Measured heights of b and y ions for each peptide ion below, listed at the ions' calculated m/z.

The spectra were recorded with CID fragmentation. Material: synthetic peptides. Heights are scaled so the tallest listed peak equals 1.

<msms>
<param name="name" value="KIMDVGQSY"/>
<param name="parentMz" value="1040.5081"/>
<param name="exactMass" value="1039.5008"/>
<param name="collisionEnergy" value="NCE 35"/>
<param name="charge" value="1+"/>
<mz_array>373.23 397.17 454.19 488.25 553.26 587.32 644.34 668.29 772.40 799.33 859.43 912.41</mz_array>
<intensity_array>0.13 0.04 0.05 0.53 0.12 0.79 0.28 0.10 1.00 0.22 0.97 0.09</intensity_array>
<ion>"b(3)" "y(3)" "y(4)" "b(4)" "y(5)" "b(5)" "b(6)" "y(6)" "b(7)" "y(7)" "b(8)" "y(8)"</ion>
</msms>

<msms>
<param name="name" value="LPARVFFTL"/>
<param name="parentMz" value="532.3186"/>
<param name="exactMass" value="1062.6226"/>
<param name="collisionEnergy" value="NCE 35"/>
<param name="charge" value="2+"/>
<mz_array>211.14 233.15 269.18 282.18 342.71 380.22 416.25 427.25 438.28 466.77 475.78 537.35 626.35 684.42 782.46 831.49 853.49 932.54 950.55</mz_array>
<intensity_array>0.03 0.37 0.01 0.01 0.01 0.16 0.07 0.01 0.13 0.51 1.00 0.06 0.02 0.49 0.03 0.74 0.16 0.22 0.13</intensity_array>
<ion>"b(2)" "y(2)" "b(5)++" "b(3)" "b(6)++" "y(3)" "b(7)++" "y(7)++" "b(4)" "b(8)++" "y(8)++" "b(5)" "y(5)" "b(6)" "y(6)" "b(7)" "y(7)" "b(8)" "y(8)"</ion>
</msms>

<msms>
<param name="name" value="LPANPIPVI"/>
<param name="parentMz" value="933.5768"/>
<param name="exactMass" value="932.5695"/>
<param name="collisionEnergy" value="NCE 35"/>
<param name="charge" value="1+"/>
<mz_array>282.18 328.22 396.22 441.31 493.28 538.36 606.36 652.40 703.41 723.44 802.48 820.49</mz_array>
<intensity_array>0.01 0.11 0.11 0.01 0.15 0.11 1.00 0.04 0.02 0.01 0.12 0.05</intensity_array>
<ion>"b(3)" "y(3)" "b(4)" "y(4)" "b(5)" "y(5)" "b(6)" "y(6)" "b(7)" "y(7)" "b(8)" "y(8)"</ion>
</msms>

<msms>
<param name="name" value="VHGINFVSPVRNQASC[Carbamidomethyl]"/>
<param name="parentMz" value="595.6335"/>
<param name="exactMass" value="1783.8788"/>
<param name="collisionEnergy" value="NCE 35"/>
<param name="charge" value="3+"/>
<mz_array>179.05 237.13 266.08 294.16 334.68 337.12 368.16 384.21 407.24 417.70 427.73 465.18 466.22 476.26 509.74 521.28 525.79 559.27 579.22 603.84 660.86 668.35 689.83 724.89 735.32 746.37 760.41 767.42 774.88 803.93 834.39 854.45 931.44 951.50 1018.47 1050.57 1117.54 1206.67 1320.72</mz_array>
<intensity_array>0.11 0.05 0.27 0.01 0.02 0.07 0.01 0.19 0.01 0.01 0.38 0.02 0.88 0.04 0.73 0.03 0.05 0.04 0.08 0.12 0.04 0.30 0.01 0.23 0.07 0.02 1.00 0.40 0.02 0.83 0.03 0.34 0.28 0.01 0.33 0.01 0.01 0.01 0.01</intensity_array>
<ion>"y(1)" "b(2)" "y(2)" "b(3)" "b(6)++" "y(3)" "y(6)++" "b(7)++" "b(4)" "y(7)++" "b(8)++" "y(4)" "y(8)++" "b(9)++" "y(9)++" "b(5)" "b(10)++" "y(10)++" "y(5)" "b(11)++" "b(12)++" "b(6)" "y(12)++" "b(13)++" "y(6)" "y(13)++" "b(14)++" "b(7)" "y(14)++" "b(15)++" "y(7)" "b(8)" "y(8)" "b(9)" "y(9)" "b(10)" "y(10)" "b(11)" "b(12)"</ion>
</msms>

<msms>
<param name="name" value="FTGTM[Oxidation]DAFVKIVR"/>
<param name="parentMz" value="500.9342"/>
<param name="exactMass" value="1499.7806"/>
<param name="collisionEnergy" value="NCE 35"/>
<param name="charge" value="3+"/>
<mz_array>175.12 194.14 249.12 258.19 274.19 306.14 307.72 381.26 387.27 407.19 416.77 515.37 547.80 554.23 598.33 614.31 614.43 626.84 669.25 677.36 740.29 761.50 832.54 887.36 947.57 986.43 1094.60 1114.52</mz_array>
<intensity_array>0.01 0.01 0.11 0.01 0.01 0.01 0.01 0.01 0.01 0.01 0.08 0.01 0.04 0.01 0.04 0.01 0.01 1.00 0.02 0.17 0.01 0.01 0.01 0.01 0.01 0.01 0.01 0.01</intensity_array>
<ion>"y(1)" "y(3)++" "b(2)" "y(4)++" "y(2)" "b(3)" "y(5)++" "y(6)++" "y(3)" "b(4)" "y(7)++" "y(4)" "y(9)++" "b(5)" "y(10)++" "b(11)++" "y(5)" "y(11)++" "b(6)" "y(12)++" "b(7)" "y(6)" "y(7)" "b(8)" "y(8)" "b(9)" "y(9)" "b(10)"</ion>
</msms>

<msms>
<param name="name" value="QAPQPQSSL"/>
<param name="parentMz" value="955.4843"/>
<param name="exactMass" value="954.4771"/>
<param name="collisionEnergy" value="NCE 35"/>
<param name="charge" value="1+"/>
<mz_array>297.16 306.17 425.21 434.22 522.27 531.28 650.33 659.34 737.36 756.39 824.39 827.43</mz_array>
<intensity_array>0.01 0.01 0.02 0.01 0.01 0.64 0.03 0.01 0.03 1.00 0.07 0.02</intensity_array>
<ion>"b(3)" "y(3)" "b(4)" "y(4)" "b(5)" "y(5)" "b(6)" "y(6)" "b(7)" "y(7)" "b(8)" "y(8)"</ion>
</msms>

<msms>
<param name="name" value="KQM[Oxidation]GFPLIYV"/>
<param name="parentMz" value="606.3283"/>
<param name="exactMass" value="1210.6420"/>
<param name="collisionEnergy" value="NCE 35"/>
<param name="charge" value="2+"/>
<mz_array>257.16 281.15 353.17 394.23 404.20 409.72 461.22 466.26 507.32 547.79 608.29 705.34 751.44 808.46 818.42 931.51 955.50 1083.55 1094.57</mz_array>
<intensity_array>0.01 0.45 0.01 0.05 0.02 0.01 0.02 0.13 0.02 1.00 0.01 0.01 0.01 0.01 0.12 0.82 0.01 0.01 0.02</intensity_array>
<ion>"b(2)" "y(2)" "b(6)++" "y(3)" "b(3)" "b(7)++" "b(4)" "b(8)++" "y(4)" "b(9)++" "b(5)" "b(6)" "y(6)" "y(7)" "b(7)" "b(8)" "y(8)" "y(9)" "b(9)"</ion>
</msms>

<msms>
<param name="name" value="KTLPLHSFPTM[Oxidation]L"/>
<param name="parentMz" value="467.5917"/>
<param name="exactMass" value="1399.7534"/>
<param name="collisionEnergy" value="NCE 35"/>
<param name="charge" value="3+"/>
<mz_array>132.10 172.12 220.65 230.15 277.19 279.14 343.23 345.72 380.18 389.23 440.29 462.77 477.24 481.24 511.30 529.77 553.37 561.82 586.31 624.31 635.34 690.43 711.34 777.46 848.40 924.53 1021.58 1058.53 1122.63</mz_array>
<intensity_array>0.01 0.01 0.01 0.01 0.01 0.08 0.01 0.02 0.01 0.01 0.13 0.01 0.02 0.01 0.02 0.01 0.11 0.17 0.01 0.01 1.00 0.01 0.01 0.01 0.01 0.01 0.01 0.01 0.01</intensity_array>
<ion>"y(1)" "b(3)++" "b(4)++" "b(2)" "b(5)++" "y(2)" "b(3)" "b(6)++" "y(3)" "b(7)++" "b(4)" "b(8)++" "y(4)" "y(8)++" "b(9)++" "y(9)++" "b(5)" "b(10)++" "y(10)++" "y(5)" "b(11)++" "b(6)" "y(6)" "b(7)" "y(7)" "b(8)" "b(9)" "y(9)" "b(10)"</ion>
</msms>

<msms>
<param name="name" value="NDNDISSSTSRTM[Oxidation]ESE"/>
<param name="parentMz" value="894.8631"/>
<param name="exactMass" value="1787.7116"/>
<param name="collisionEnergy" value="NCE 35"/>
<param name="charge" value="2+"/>
<mz_array>344.12 364.14 459.15 511.17 522.22 572.23 589.26 609.25 612.22 639.78 659.26 665.79 713.30 723.31 746.30 768.32 777.82 780.33 821.34 833.33 837.84 855.35 934.37 956.40 1021.41 1043.43 1130.46 1177.51 1217.49 1278.56 1330.58 1425.59 1445.61 1554.63 1559.65 1641.67</mz_array>
<intensity_array>0.02 0.03 0.20 0.08 0.01 0.16 0.01 0.01 0.13 0.01 0.07 0.01 0.03 0.01 0.06 0.24 0.30 0.08 0.20 0.04 0.06 0.28 0.02 0.23 0.02 0.28 0.40 0.35 1.00 0.14 0.16 0.13 0.09 0.03 0.01 0.01</intensity_array>
<ion>"b(3)" "y(3)" "b(4)" "y(4)" "y(9)++" "b(5)" "b(11)++" "y(11)++" "y(5)" "b(12)++" "b(6)" "y(12)++" "b(13)++" "y(13)++" "b(7)" "y(6)" "b(14)++" "y(14)++" "b(15)++" "b(8)" "y(15)++" "y(7)" "b(9)" "y(8)" "b(10)" "y(9)" "y(10)" "b(11)" "y(11)" "b(12)" "y(12)" "b(13)" "y(13)" "b(14)" "y(14)" "b(15)"</ion>
</msms>

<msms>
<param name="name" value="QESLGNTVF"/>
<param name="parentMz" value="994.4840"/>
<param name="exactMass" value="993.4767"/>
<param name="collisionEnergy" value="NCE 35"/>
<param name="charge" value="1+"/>
<mz_array>345.14 366.20 458.22 480.25 515.25 537.27 629.29 650.35 730.34 737.38 829.41 866.43</mz_array>
<intensity_array>0.03 0.02 0.08 0.06 0.03 0.17 0.11 0.23 0.14 0.41 1.00 0.07</intensity_array>
<ion>"b(3)" "y(3)" "b(4)" "y(4)" "b(5)" "y(5)" "b(6)" "y(6)" "b(7)" "y(7)" "b(8)" "y(8)"</ion>
</msms>

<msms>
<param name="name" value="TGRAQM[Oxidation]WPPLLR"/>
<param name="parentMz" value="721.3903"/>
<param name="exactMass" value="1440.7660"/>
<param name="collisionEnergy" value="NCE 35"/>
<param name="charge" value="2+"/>
<mz_array>288.20 315.18 331.16 386.21 391.24 401.29 424.20 472.72 498.34 514.27 521.25 564.31 595.39 634.33 642.36 661.31 781.47 847.39 928.51 944.44 1041.49 1056.57 1127.60 1154.58 1267.66</mz_array>
<intensity_array>0.12 0.18 0.01 0.05 0.01 0.05 0.03 0.09 0.19 0.12 0.10 0.07 1.00 0.18 0.09 0.15 0.27 0.49 0.12 0.07 0.02 0.04 0.19 0.16 0.34</intensity_array>
<ion>"y(2)" "b(3)" "b(6)++" "b(4)" "y(6)++" "y(3)" "b(7)++" "b(8)++" "y(4)" "b(5)" "b(9)++" "y(9)++" "y(5)" "b(11)++" "y(10)++" "b(6)" "y(6)" "b(7)" "y(7)" "b(8)" "b(9)" "y(8)" "y(9)" "b(10)" "b(11)"</ion>
</msms>

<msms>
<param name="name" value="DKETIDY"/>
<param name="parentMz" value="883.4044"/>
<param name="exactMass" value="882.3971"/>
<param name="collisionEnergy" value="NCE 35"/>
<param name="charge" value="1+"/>
<mz_array>297.11 373.17 410.19 474.22 511.24 587.30 640.28 702.33 768.38</mz_array>
<intensity_array>0.03 0.14 0.02 0.16 0.03 0.89 0.06 1.00 0.17</intensity_array>
<ion>"y(2)" "b(3)" "y(3)" "b(4)" "y(4)" "b(5)" "y(5)" "b(6)" "y(6)"</ion>
</msms>

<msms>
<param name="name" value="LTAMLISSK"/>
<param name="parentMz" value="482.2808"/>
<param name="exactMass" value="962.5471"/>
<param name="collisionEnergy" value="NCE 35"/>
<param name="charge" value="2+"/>
<mz_array>147.11 215.14 234.14 274.18 286.18 321.18 339.70 375.21 417.22 425.74 434.26 530.30 547.34 643.38 678.39 730.42 749.42 817.45 850.47</mz_array>
<intensity_array>0.01 0.25 0.02 0.01 0.02 0.17 0.01 0.03 0.05 0.02 0.16 0.09 0.14 0.10 0.18 0.02 1.00 0.01 0.10</intensity_array>
<ion>"y(1)" "b(2)" "y(2)" "y(5)++" "b(3)" "y(3)" "y(6)++" "y(7)++" "b(4)" "y(8)++" "y(4)" "b(5)" "y(5)" "b(6)" "y(6)" "b(7)" "y(7)" "b(8)" "y(8)"</ion>
</msms>